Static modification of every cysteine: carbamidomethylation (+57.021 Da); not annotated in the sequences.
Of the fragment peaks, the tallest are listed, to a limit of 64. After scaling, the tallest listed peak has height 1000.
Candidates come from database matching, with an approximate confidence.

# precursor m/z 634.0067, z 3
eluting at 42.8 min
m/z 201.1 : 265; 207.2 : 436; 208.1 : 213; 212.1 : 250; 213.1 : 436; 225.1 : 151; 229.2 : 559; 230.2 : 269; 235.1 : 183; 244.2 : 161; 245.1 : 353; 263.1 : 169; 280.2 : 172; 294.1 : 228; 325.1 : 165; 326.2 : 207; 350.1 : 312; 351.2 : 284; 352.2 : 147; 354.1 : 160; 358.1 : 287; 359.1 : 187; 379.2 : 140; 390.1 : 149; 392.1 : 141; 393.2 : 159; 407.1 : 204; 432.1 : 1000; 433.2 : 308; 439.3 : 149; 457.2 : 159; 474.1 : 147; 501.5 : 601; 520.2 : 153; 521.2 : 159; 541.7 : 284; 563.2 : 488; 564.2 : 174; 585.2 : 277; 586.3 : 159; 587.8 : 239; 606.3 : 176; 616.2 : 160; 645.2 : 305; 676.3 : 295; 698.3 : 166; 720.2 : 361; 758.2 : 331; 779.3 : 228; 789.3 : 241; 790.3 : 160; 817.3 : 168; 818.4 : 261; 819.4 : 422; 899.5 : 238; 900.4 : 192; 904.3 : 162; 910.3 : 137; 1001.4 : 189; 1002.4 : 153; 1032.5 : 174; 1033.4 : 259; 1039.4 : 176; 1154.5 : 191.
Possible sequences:
1) KLNTQLSNPDLIMPGMK [99%]
Mass error: +1.3 ppm | Share of listed intensity explained: 37% | Bonds covered: 10 of 16 | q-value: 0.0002 | Species: Bacillus subtilis | Residues whose order the peaks leave open: K1-T4, P14-K17
Interpreted peaks: 225.1 -> b2-NH3, 229.2 -> b4^2, 350.1 -> b6^2, 393.2 -> b7^2, 432.1 -> y4, 433.2 -> y4 13C, 457.2 -> b4, 501.5 -> y9^2, 563.2 -> y5, 564.2 -> y5 13C, 585.2 -> b5, 676.3 -> y6, 698.3 -> b6, 789.3 -> y7, 790.3 -> y7 13C, 899.5 -> b8, 904.3 -> y8, 1001.4 -> y9, 1002.4 -> y9 13C

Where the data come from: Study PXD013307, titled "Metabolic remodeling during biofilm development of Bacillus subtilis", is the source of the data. The sample is from Bacillus subtilis subsp. subtilis NCIB 3610 = ATCC 6051 = DSM 10. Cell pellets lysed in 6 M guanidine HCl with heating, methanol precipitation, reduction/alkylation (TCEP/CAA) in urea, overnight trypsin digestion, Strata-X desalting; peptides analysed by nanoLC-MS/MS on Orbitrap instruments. Sample conditions: strain: NCIB 3610; material: pellicle biofilm cells; time: 28 h. Digestion was done with trypsin. Fragmentation was carried out by HCD. Fragment tolerance: 0.5 m/z.